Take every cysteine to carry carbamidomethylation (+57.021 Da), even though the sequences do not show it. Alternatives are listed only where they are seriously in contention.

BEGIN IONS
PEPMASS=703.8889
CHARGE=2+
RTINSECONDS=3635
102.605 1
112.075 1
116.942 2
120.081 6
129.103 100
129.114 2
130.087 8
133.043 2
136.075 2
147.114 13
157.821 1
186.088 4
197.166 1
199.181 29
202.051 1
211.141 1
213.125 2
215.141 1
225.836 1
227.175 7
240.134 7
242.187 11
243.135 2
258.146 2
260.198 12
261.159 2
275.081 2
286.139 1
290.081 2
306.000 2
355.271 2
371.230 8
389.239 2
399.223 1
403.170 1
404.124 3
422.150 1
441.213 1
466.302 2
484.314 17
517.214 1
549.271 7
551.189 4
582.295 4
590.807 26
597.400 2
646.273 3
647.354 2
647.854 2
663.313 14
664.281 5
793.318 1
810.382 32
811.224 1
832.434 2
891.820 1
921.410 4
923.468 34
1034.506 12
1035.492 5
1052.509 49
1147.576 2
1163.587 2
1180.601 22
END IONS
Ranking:
#1 LLKEIFNCEIK | 99%
Share of listed intensity explained: 91%
Cleavages seen: 10 of 10
Observed mass: 1405.763 Da
Identified fragments: 120.081: F immonium; 129.103: y1-H2O; 130.087: y1-NH3; 133.043: C(cam) immonium; 147.114: y1; 199.181: a2; 215.141: int EI-CO; 227.175: b2; 240.134: int KE-H2O; 242.187: y2-H2O; 243.135: int EI; 258.146: int KE; 260.198: y2; 261.159: int IF; 275.081: int NC; 290.081: int CE; 355.271: b3; 371.230: y3-H2O; 389.239: y3; 404.124: int NCE; 422.150: int FNC; 466.302: b4-H2O; 484.314: b4; 549.271: y4; 551.189: int FNCE; 582.295: y9-NH3++; 590.807: y9++; 597.400: b5; 647.354: y10++; 647.854: y10++ isotope; 663.313: y5; 810.382: y6; 923.468: y7; 1034.506: y8-H2O; 1035.492: y8-NH3; 1052.509: y8; 1147.576: b9; 1163.587: y9-NH3; 1180.601: y9

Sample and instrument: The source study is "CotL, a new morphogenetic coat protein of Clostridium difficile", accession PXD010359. The origin of the sample is Clostridioides difficile 630. Conditions of this sample: strain: 630; material: spores; extract: total spore proteins, urea 8 M. The digesting enzyme was trypsin. Setup: Q Exactive HF, HCD.